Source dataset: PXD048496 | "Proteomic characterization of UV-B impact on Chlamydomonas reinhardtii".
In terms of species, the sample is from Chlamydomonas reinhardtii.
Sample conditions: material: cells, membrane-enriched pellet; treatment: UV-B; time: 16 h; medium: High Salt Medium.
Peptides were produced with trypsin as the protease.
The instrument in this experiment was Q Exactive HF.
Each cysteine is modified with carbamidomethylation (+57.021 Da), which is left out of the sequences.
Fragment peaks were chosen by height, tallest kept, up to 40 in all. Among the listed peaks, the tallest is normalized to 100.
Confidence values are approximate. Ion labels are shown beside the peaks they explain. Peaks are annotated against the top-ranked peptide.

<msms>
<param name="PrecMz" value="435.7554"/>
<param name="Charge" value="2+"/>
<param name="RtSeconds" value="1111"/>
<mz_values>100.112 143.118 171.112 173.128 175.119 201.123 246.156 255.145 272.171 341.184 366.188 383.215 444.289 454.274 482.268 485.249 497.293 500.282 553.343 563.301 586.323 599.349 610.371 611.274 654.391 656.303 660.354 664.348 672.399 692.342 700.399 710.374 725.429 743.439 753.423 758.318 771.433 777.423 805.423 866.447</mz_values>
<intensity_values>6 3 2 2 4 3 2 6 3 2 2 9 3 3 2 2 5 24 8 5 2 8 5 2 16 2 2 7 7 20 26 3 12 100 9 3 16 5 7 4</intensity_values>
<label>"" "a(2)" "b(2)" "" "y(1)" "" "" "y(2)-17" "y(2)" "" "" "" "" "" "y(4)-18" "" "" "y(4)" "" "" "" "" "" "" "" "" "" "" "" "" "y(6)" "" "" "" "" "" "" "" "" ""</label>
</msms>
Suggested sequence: GLVTDIPR [0.95]
Modified residues: none
Chemical formula: C38H67N11O12
Calculated monoisotopic mass: 869.4971 Da
Share of listed intensity explained: 20%
Source protein: Uncharacterized protein (CHLRE_02g107400v5, A0A2K3E2R4)
Order taken from the database: G1-L2, V3-T4, D5-I6